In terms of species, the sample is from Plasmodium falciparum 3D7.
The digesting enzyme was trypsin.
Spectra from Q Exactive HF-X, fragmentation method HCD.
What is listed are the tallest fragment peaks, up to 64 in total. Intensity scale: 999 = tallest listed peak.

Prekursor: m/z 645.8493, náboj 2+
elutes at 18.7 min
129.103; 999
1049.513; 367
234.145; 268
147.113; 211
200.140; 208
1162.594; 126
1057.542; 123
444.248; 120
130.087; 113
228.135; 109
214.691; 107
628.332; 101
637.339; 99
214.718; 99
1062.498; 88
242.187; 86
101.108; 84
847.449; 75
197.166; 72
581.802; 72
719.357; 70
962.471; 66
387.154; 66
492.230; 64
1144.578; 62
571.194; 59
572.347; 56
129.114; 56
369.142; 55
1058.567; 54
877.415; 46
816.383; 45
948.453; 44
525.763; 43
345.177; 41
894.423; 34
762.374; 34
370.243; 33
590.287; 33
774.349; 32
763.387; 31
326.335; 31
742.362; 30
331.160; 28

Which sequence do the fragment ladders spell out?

Precursor record: m/z 645.8493 | charge 2+ | neutral mass 1289.684 Da.

Series: y; read from: C-terminus; start: water plus a proton (19.018):
y1 147.113: +128.095 = K
y2 234.145: +87.032 = S
y4 492.230: +258.085 = maybe E + E
y6 719.357: +227.127 = tentatively A + R, or L/I + N, or Q + V, order unknown
y7 847.449: +128.092 = K
y8 962.471: +115.022 = D
y9 1049.513: +87.042 = S
y10 1162.594: +113.081 = L/I
Remainder from the last y ion to MH+: 128.10 = K

From the N-terminus, the b series, with one proton (1.007) as its origin:
b2 242.187: +241.180 = tentatively K + L/I, order unknown
b4 444.248: +202.061 = tentatively A + M, or C + V, or D + S, order unknown
b5 572.347: +128.099 = K
b 1057.542: +485.195 = unidentified residues
b 1144.578: +87.036 = S
From the last b ion to the whole peptide (MH+ - H2O): 128.10 = K

What the steps support is KLSDK<227.127><258.085>SK; they leave the rest open. Any L could be I.

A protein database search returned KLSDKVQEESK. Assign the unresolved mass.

VQ accounts for the 227.127 gap (calc. 227.127).
EE accounts for the 258.085 gap (calc. 258.085).
Whole peptide: calculated 1289.683 Da, measured 1289.684.

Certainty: confident, 99%
Peaks accounted for: 147.113 [y(1)] | 234.145 [y(2)] | 492.230 [y(4)] | 719.357 [y(6)] | 847.449 [y(7)] | 962.471 [y(8)] | 1049.513 [y(9)] | 1162.594 [y(10)] | 581.802 [y(10)++] | 242.187 [b(2)] | 444.248 [b(4)] | 572.347 [b(5)] | 1057.542 [b(9)] | 1144.578 [b(10)] | 129.103 [y(1)-H2O] | 130.087 [y(1)-NH3] | 345.177 [y(3)-H2O] | 101.108 [a(1)] | 637.339 [parent-NH3++] | 200.140 [int. VQ-CO] | 228.135 [int. VQ] | 331.160 [int. SDK] | 369.142 [int. QEE-H2O] | 387.154 [int. QEE]